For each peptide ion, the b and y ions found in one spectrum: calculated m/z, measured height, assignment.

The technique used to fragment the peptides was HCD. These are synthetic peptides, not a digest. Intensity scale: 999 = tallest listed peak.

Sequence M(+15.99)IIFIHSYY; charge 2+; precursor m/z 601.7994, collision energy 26
[182.081, 480] y1
[261.127, 470] b2
[345.145, 140] y2
[374.211, 370] b3
[429.731, 190] b7++
[511.262, 80] b8++
[521.279, 50] b4
[569.235, 220] y4
[682.320, 120] y5
[771.422, 60] b6
[829.388, 559] y6
[858.454, 100] b7
[942.472, 999] y7
[1021.518, 170] b8
[1055.556, 60] y8

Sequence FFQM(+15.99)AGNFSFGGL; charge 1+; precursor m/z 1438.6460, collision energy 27
[246.145, 40] y3
[295.144, 30] b2
[393.213, 130] y4
[423.203, 210] b3
[480.245, 110] y5
[570.238, 340] b4
[627.314, 120] y6
[641.275, 430] b5
[698.297, 220] b6
[741.357, 100] y7
[798.378, 180] y8
[812.340, 529] b7
[869.415, 360] y9
[959.408, 999] b8
[1016.451, 250] y10
[1046.440, 310] b9
[1144.509, 230] y11
[1193.508, 280] b10
[1250.530, 150] b11
[1307.551, 110] b12

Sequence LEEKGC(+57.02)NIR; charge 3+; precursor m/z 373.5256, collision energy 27
[175.119, 176] y1
[243.134, 73] b2
[288.203, 73] y2
[374.200, 514] y6++
[402.246, 132] y3
[438.721, 279] y7++
[503.243, 367] y8++
[562.277, 132] y4
[619.298, 999] y5
[747.393, 132] y6

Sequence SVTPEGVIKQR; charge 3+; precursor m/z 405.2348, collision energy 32
[175.119, 110] y1
[187.108, 290] b2
[272.682, 20] y4++
[288.155, 40] b3
[303.178, 110] y2
[350.727, 120] y6++
[415.248, 130] y7++
[431.272, 280] y3
[463.775, 999] y8++
[514.298, 310] y9++
[544.357, 380] y4
[643.425, 90] y5
[700.446, 689] y6
[829.489, 500] y7
[926.542, 70] y8

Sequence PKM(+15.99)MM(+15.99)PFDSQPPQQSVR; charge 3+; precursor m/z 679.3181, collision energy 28
[175.119, 20] y1
[226.155, 20] b2
[357.698, 70] y6++
[361.219, 40] y3
[406.225, 999] y7++
[448.197, 20] b7++
[489.278, 30] y4
[505.711, 130] b8++
[549.227, 70] b9++
[613.256, 160] b10++
[617.337, 40] y5
[651.266, 70] b5
[661.783, 20] b11++
[693.344, 20] y12++
[714.389, 270] y6
[811.442, 899] y7
[895.387, 30] b7
[939.501, 20] y8
[1010.414, 40] b8
[1026.533, 30] y9
[1097.446, 40] b9
[1141.560, 30] y10
[1225.505, 140] b10

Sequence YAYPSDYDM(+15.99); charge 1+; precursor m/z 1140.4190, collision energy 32
[166.053, 340] y1
[235.108, 410] b2
[281.080, 699] y2
[398.171, 130] b3
[444.144, 300] y3
[495.224, 20] b4
[559.170, 100] y4
[646.202, 100] y5
[697.283, 60] b6
[743.255, 999] y6
[860.346, 10] b7
[906.319, 170] y7

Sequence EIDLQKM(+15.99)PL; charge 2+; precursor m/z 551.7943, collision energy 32
[132.102, 80] y1
[229.155, 999] y2
[243.134, 150] b2
[358.161, 150] b3
[373.217, 30] y6++
[376.190, 200] y3
[471.245, 40] b4
[504.285, 240] y4
[599.304, 60] b5
[727.398, 70] b6
[745.428, 80] y6
[860.455, 200] y7
[874.434, 160] b7

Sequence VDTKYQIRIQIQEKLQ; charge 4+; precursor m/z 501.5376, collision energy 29
[147.076, 160] y1
[215.103, 80] b2
[260.160, 80] y2
[388.255, 50] y3
[415.903, 30] b10+++
[517.298, 120] y4
[563.333, 140] y13+++
[578.346, 50] y9++
[597.016, 440] y14+++
[607.309, 20] b5
[619.691, 10] b15+++
[623.351, 150] b10++
[634.888, 70] y10++
[635.358, 999] y15+++
[645.357, 80] y5
[679.893, 40] b11++
[698.917, 130] y11++
[743.922, 10] b12++
[758.441, 20] y6
[780.449, 360] y12++
[808.444, 10] b13++
[844.496, 40] y13++

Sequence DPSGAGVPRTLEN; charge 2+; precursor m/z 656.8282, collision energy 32
[133.061, 110] y1
[213.087, 300] b2
[262.103, 20] y2
[300.119, 210] b3
[357.140, 130] b4
[428.178, 240] b5
[485.199, 230] b6
[584.267, 220] b7
[590.801, 50] b12++
[599.315, 90] y12++
[632.336, 30] y5
[729.389, 999] y6
[828.457, 120] y7
[885.479, 639] y8
[956.516, 200] y9
[1013.537, 430] y10
[1051.553, 30] b11
[1100.569, 340] y11
[1180.596, 30] b12

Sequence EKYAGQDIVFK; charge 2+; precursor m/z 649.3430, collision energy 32
[147.113, 258] y1
[258.145, 191] b2
[294.181, 561] y2
[393.250, 258] y3
[421.208, 404] b3
[453.222, 11] b8++
[492.245, 101] b4
[506.334, 191] y4
[520.774, 22] y9++
[549.267, 11] b5
[584.822, 191] y10++
[621.361, 123] y5
[677.325, 22] b6
[749.419, 79] y6
[792.352, 79] b7
[806.441, 674] y7
[877.478, 786] y8
[905.436, 56] b8
[1004.505, 67] b9
[1040.541, 999] y9
[1151.573, 22] b10

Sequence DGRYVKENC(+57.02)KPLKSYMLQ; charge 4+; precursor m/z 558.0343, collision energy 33
[147.076, 999] y1
[260.160, 130] y2
[329.157, 20] b3
[391.201, 10] y3
[424.717, 50] b7++
[481.738, 80] b8++
[490.268, 30] y8++
[492.220, 20] b4
[530.280, 60] b13+++
[559.291, 30] b14+++
[561.753, 30] b9++
[591.289, 100] b5
[613.645, 130] b15+++
[625.801, 170] b10++
[657.326, 300] b16+++
[674.327, 20] b11++
[686.361, 80] y16+++
[695.020, 130] b17+++
[719.383, 40] b6
[730.869, 50] b12++
[794.917, 70] b13++
[838.433, 20] b14++
[848.426, 20] b7
[919.965, 30] b15++
[985.485, 30] b16++

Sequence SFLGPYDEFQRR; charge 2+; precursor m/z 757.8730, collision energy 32
[175.119, 649] y1
[235.108, 999] b2
[331.220, 40] y2
[348.192, 170] b3
[405.213, 90] b4
[425.712, 30] y6++
[459.279, 20] y3
[555.770, 340] y8++
[584.281, 659] y9++
[606.347, 140] y4
[640.823, 559] y10++
[665.329, 20] b6
[714.357, 140] y11++
[735.390, 589] y5
[780.356, 90] b7
[850.417, 50] y6
[909.399, 10] b8
[1013.480, 30] y7
[1110.533, 70] y8
[1167.554, 150] y9
[1280.638, 50] y10
[1340.627, 120] b11

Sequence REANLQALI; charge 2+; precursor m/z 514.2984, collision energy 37
[132.102, 174] y1
[236.119, 43] b4++
[245.186, 163] y2
[286.151, 33] b2
[292.661, 261] b5++
[356.690, 65] b6++
[357.188, 76] b3
[392.209, 109] b7++
[471.231, 934] b4
[584.315, 467] b5
[712.374, 673] b6
[783.411, 999] b7
[896.495, 130] b8